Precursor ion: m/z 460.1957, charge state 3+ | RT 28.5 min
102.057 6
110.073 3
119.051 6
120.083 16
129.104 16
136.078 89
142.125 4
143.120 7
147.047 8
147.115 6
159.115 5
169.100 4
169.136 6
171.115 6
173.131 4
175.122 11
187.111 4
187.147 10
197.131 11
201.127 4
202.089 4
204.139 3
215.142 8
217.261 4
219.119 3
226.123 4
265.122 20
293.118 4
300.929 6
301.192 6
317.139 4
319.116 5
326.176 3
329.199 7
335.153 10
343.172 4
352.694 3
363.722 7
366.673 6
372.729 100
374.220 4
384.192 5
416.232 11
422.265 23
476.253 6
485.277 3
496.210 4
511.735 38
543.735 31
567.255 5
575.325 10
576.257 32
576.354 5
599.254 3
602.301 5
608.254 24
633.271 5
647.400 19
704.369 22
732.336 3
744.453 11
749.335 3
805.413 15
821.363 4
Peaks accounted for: 175.122: y1 +R; 335.153: y2 +C[Carbamidomethyl]; 384.192: y5^2 +RFE; 543.735: y8^2 +GM[Oxidation]D; 608.254: y9^2 +E; 293.118: b2 +YE; 511.735: y8-CH4SO^2; 576.257: y9-CH4SO^2; 599.254: y9-H2O^2; 265.122: a2; 102.057: immonium E; 120.083: immonium F; 136.078: immonium Y
Top hit: YEGM[Oxidation]DRFEC[Carbamidomethyl]R (firm)
Modifications: oxidation on M4 and carbamidomethylation on C9
Chemical formula: C56H83N17O20S2
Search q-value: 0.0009
Measured neutral mass: 1377.565 Da
Stretches of unproven order: G3-D5, R6-E8

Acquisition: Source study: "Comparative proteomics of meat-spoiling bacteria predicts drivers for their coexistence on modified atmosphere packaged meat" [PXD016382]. Sample conditions: material: bacterial cells; medium: meat simulation medium; time: exponential growth phase. The peptides come from proteins digested with trypsin. Spectra were acquired by HCD fragmentation; the instrument was Q Exactive HF-X.